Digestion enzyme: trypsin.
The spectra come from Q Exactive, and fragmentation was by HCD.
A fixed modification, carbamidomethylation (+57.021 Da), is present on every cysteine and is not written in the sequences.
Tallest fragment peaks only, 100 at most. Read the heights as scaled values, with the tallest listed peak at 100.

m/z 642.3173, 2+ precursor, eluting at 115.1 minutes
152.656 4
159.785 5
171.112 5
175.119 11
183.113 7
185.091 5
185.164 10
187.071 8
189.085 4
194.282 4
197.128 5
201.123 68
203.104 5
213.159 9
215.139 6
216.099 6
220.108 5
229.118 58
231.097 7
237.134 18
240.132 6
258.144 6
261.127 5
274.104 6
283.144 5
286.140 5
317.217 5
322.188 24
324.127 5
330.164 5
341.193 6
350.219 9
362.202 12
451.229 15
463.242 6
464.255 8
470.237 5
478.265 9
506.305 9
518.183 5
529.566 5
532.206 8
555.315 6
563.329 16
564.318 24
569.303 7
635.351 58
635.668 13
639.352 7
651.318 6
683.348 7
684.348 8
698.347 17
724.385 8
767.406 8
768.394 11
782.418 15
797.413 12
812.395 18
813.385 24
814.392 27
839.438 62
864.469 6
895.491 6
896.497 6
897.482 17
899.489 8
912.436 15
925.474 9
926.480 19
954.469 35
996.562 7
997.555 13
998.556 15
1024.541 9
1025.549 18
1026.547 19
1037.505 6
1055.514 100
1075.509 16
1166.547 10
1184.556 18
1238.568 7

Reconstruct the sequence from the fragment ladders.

The precursor has m/z 642.3173 and charge 2+, which gives a neutral mass of 1282.620 Da.

From the C-terminus, the y series, with water plus one proton (19.018) as its origin:
y1 175.119: +156.101 = R
y2 322.188: +147.069 = F
y3 451.229: +129.041 = E
y4 564.318: +113.089 = L/I
y5 635.351: +71.033 = A
y6 782.418: +147.067 = F
y7 839.438: +57.020 = G
y8 954.469: +115.031 = maybe D
y9 1055.514: +101.045 = T
y10 1184.556: +129.042 = E
From the last y ion up to MH+: 99.07 = V

The b series goes from the N-terminus, and its starting value is a proton (1.007):
b2 229.118: +228.111 = possibly D + L/I, or E + V, or M + P (order not shown)
b3 330.164: +101.046 = T

Sequence with mass gaps: VET(115.031 Da)GFALEFR. Leu and Ile weigh the same, so both are written L.

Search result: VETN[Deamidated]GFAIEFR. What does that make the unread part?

The gap of 115.031 is N[Deamidated], calculated 115.027.
Its calculated mass is 1282.619 Da, and the precursor gives 1282.620.

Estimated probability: 0.99
Ion assignments: 1055.514: y9, 201.123: a2, 839.438: y7, 229.118: b2, 635.351: y5, 954.469: y8, 322.188: y2, 564.318: y4, 1184.556: y10, 782.418: y6, 451.229: y3, 175.119: y1, 1166.547: y10-H2O, 231.097: int. ET, 1037.505: y9-H2O, 274.104: int. TN[Deamidated]G, 330.164: b3, 203.104: int. ET-CO